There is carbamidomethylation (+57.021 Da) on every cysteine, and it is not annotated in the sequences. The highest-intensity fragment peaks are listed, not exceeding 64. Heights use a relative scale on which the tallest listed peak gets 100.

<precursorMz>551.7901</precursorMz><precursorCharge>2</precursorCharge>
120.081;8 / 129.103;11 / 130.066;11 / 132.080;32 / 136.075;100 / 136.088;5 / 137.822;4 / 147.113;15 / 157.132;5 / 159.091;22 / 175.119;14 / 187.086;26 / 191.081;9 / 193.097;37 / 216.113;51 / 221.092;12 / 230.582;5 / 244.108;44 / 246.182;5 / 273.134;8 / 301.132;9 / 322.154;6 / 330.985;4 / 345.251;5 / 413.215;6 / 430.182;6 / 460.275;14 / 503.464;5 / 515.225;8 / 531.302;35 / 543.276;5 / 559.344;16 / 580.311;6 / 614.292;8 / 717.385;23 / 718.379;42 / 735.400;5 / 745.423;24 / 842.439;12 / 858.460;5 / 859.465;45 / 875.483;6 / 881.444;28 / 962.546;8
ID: GWNWVDVVK
Estimated probability: 90%
Mods: none | Formula: C53H75N13O13 | Monoisotopic mass: 1101.5607 Da | Precursor error: +4.5 ppm | Intensity explained: 37% | Backbone bonds with an ion: 7 of 8 | Precursor neutral mass: 1101.566 Da | Order not shown by the fragments: G1-W2
Fragment ions:
120.081;8 [?] / 129.103;11 [y1-H2O+] / 130.066;11 [?] / 132.080;32 [?] / 136.075;100 [?] / 136.088;5 [?] / 137.822;4 [?] / 147.113;15 [y1+] / 157.132;5 [?] / 159.091;22 [immonium W] / 175.119;14 [?] / 187.086;26 [?] / 191.081;9 [?] / 193.097;37 [?] / 216.113;51 [a2+] / 221.092;12 [?] / 230.582;5 [?] / 244.108;44 [b2+] / 246.182;5 [y2+] / 273.134;8 [?] / 301.132;9 [?] / 322.154;6 [?] / 330.985;4 [?] / 345.251;5 [y3+] / 413.215;6 [?] / 430.182;6 [?] / 460.275;14 [y4+] / 503.464;5 [?] / 515.225;8 [int(NWVD)] / 531.302;35 [?] / 543.276;5 [precursor-NH3++] / 559.344;16 [y5+] / 580.311;6 [?] / 614.292;8 [?] / 717.385;23 [?] / 718.379;42 [?] / 735.400;5 [?] / 745.423;24 [y6+] / 842.439;12 [y7-NH3+] / 858.460;5 [?] / 859.465;45 [y7+] / 875.483;6 [?] / 881.444;28 [?] / 962.546;8 [?]

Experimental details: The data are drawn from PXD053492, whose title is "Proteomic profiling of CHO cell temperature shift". The origin of the sample is Cricetulus griseus. Protein digestion was performed with trypsin. The measurements used Orbitrap Eclipse as the mass spectrometer and HCD for fragmentation.